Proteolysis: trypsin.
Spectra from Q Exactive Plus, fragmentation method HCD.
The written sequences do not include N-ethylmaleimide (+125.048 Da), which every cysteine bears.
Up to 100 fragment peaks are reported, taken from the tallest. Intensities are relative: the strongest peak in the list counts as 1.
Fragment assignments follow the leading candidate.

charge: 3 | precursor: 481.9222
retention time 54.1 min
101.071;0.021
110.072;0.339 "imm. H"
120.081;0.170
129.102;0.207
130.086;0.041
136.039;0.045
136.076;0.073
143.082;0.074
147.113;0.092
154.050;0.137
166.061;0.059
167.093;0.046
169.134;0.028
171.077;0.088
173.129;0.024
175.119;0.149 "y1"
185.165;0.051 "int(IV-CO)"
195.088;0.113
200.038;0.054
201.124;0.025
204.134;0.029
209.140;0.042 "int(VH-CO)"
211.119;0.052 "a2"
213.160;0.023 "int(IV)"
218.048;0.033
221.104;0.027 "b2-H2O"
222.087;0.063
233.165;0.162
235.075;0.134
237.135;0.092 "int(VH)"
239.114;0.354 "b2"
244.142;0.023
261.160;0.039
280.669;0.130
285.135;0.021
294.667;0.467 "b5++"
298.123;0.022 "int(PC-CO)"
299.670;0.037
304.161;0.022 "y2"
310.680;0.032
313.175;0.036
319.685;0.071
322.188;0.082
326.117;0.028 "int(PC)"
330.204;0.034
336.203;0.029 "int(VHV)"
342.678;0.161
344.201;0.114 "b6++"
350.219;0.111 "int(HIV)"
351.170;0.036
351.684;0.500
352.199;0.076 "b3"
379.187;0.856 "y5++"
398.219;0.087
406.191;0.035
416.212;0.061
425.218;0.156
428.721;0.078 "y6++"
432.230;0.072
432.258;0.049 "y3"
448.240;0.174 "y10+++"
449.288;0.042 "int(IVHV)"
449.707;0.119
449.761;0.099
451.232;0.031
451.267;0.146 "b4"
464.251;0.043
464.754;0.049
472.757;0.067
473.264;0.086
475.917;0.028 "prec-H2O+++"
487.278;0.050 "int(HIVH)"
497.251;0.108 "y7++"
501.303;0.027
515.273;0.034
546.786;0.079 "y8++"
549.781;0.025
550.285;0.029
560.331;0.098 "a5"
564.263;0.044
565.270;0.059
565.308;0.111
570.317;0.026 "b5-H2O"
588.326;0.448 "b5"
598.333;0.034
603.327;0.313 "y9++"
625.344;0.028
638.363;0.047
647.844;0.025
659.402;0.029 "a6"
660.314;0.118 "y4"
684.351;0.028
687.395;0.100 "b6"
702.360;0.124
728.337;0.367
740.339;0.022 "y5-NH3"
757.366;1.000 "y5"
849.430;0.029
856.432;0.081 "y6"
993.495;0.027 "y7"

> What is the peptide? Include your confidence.
THIVHVPCKER (confident, 99%)